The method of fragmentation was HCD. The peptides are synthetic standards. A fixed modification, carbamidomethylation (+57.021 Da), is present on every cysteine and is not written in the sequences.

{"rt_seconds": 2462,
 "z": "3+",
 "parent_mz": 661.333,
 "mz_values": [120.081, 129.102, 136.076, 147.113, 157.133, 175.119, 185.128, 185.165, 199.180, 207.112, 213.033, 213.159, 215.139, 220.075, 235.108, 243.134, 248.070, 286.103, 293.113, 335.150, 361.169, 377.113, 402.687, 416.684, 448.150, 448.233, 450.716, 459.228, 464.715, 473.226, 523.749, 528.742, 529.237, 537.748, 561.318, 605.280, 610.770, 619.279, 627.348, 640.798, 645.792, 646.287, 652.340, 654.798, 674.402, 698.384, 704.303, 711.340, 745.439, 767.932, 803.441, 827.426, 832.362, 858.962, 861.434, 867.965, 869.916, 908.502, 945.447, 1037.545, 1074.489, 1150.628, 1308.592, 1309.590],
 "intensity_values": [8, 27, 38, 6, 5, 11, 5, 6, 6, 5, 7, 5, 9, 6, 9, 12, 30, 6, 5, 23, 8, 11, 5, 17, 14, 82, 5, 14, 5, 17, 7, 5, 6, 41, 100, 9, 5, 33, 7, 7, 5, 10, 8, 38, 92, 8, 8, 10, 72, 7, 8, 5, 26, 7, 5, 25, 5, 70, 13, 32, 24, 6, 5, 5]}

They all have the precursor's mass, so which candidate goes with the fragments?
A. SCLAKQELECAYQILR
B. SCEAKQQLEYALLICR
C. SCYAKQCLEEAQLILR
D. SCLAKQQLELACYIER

Which one? B, SCEAKQQLEYALLICR. Count the b and y ions that match: 4 for A, 25 for B, 3 for C and 3 for D.

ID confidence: very high, 99%
Peak annotations: 136.08 = immonium Y; 157.13 = AL-CO internal; 175.12 = y1; 185.13 = AL internal; 207.11 = YA-CO internal; 215.14 = LE-CO internal; 220.08 = a2; 235.11 = YA internal; 243.13 = LE internal; 248.07 = b2; 293.11 = EY internal; 335.15 = y2; 377.11 = b3; 416.68 = b7^2; 448.15 = b4; 448.23 = y3; 464.72 = b8-NH3^2; 473.23 = b8^2; 528.74 = b9-H2O^2; 529.24 = b9-NH3^2; 537.75 = b9^2; 561.32 = y4; 610.77 = b10-NH3^2; 619.28 = b10^2; 645.79 = b11-H2O^2; 646.29 = b11-NH3^2; 654.80 = b11^2; 674.40 = y5; 704.30 = b6; 711.34 = b12^2; 745.44 = y6; 803.44 = y13^2; 832.36 = b7; 858.96 = y14-H2O^2; 867.97 = y14^2; 908.50 = y7; 945.45 = b8; 1037.55 = y8; 1074.49 = b9; 1150.63 = y9; 1308.59 = b11; 1309.59 = b11 M+1